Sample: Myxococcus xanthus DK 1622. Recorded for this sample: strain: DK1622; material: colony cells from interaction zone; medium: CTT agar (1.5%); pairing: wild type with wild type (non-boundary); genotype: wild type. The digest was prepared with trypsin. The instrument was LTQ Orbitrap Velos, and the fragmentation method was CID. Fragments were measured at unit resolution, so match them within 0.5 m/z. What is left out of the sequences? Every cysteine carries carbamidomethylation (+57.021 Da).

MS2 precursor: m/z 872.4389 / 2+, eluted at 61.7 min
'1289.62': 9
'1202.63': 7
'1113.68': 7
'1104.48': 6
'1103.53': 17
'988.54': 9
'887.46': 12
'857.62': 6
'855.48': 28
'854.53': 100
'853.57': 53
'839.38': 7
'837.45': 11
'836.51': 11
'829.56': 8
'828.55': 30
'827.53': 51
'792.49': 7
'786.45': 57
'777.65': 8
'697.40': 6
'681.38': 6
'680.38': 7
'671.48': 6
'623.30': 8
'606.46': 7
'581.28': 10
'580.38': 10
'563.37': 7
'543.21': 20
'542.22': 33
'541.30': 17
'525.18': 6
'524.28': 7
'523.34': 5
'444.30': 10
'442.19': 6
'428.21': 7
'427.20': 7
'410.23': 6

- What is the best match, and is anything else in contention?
  ATPNASVDTPALQEMAK (very high)

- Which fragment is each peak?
  786.45 = y(15)^2, 542.22 = b(6), 1103.53 = y(10), 887.46 = y(8), 444.30 = y(8)^2, 988.54 = y(9), 1289.62 = y(12), 623.30 = b(7)-H2O, 606.46 = y(5), 524.28 = b(6)-H2O, 1202.63 = y(11), 427.20 = a(5), 839.38 = b(9)-H2O, 1104.48 = y(10) M+1

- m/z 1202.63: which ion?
  m/z 1202.63, ion y(11), the last 11 residues (VDTPALQEMAK), charge 1+.